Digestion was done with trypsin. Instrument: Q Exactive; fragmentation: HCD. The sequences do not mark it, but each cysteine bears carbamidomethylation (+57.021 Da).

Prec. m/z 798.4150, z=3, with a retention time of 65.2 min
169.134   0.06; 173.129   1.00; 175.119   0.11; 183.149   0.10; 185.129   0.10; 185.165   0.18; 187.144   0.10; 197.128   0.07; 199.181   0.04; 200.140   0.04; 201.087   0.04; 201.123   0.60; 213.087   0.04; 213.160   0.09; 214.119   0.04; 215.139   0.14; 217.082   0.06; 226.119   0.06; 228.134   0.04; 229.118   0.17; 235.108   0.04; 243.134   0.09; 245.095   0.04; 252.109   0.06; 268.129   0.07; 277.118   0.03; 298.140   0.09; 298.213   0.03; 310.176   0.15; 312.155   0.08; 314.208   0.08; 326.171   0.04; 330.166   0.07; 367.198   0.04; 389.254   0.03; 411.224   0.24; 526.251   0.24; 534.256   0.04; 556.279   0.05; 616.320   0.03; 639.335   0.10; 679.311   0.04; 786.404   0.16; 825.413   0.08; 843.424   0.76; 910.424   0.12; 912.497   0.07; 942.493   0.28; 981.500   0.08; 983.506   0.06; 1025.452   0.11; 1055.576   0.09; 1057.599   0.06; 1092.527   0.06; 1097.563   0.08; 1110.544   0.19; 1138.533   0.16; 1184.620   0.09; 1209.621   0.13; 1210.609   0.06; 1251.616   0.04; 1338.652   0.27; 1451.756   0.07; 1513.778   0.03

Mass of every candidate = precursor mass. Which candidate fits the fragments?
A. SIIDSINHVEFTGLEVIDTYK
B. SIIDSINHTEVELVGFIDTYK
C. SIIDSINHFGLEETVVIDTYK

Pick B, SIIDSINHTEVELVGFIDTYK. Counting the matched b and y ions gives 7 for A, 16 for B and 7 for C.

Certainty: 99%
Identified fragments: 310.176 -> y2+ +YK, 411.224 -> y3+ +T, 526.251 -> y4+ +D, 639.335 -> y5+ +I, 786.404 -> y6+ +F, 843.424 -> y7+ +G, 942.493 -> y8+ +V, 1055.576 -> y9+ +L, 1184.620 -> y10+ +E, 1513.778 -> y13+ +TEV, 201.123 -> b2+ +SI, 314.208 -> b3+ +I, 981.500 -> b9+, 1110.544 -> b10+ +E, 1209.621 -> b11+ +V, 1338.652 -> b12+ +E, 825.413 -> y7-H2O+, 1092.527 -> b10-H2O+, 173.129 -> a2+, 185.165 -> internal LV-CO, 200.140 -> internal IN-CO, 213.160 -> internal LV, 215.139 -> internal EL-CO, 217.082 -> internal DT, 228.134 -> internal IN, 229.118 -> internal ID, 243.134 -> internal EL, 252.109 -> internal NH, 312.155 -> internal TEV-H2O, 330.166 -> internal TEV